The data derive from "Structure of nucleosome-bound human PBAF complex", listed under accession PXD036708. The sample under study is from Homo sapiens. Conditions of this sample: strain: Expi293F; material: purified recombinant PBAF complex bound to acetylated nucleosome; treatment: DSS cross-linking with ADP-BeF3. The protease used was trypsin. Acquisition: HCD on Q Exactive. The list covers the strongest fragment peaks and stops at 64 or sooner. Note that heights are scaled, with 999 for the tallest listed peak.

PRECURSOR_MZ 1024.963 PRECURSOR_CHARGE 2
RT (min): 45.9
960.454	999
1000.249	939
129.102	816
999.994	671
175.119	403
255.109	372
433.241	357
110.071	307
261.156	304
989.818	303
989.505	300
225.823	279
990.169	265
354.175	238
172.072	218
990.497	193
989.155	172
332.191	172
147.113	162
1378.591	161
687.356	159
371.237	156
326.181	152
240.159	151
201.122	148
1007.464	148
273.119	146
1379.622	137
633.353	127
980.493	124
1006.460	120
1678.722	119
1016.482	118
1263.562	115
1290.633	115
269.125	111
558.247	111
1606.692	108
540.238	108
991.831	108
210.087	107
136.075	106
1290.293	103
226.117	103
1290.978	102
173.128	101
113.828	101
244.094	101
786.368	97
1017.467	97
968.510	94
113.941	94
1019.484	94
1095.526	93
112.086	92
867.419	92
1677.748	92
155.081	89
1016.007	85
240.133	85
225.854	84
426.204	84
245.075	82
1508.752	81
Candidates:
1. (cam)-GGTVADLDEQDEETVTAGGK [50%]
Interpreted peaks:
- 147.113: y1
- 261.156: y3
- 332.191: y4
- 433.241: y5
- 633.353: y7
- 1006.460: y10
- 1263.562: y12
- 1378.591: y13
- 1606.692: y15
- 1677.748: y16
- 172.072: b2
- 273.119: b3
- 558.247: b6
- 786.368: b8
- 129.102: y1-H2O
- 255.109: b3-H2O
- 354.175: b4-H2O
- 540.238: b6-H2O
- 1007.464: y10+i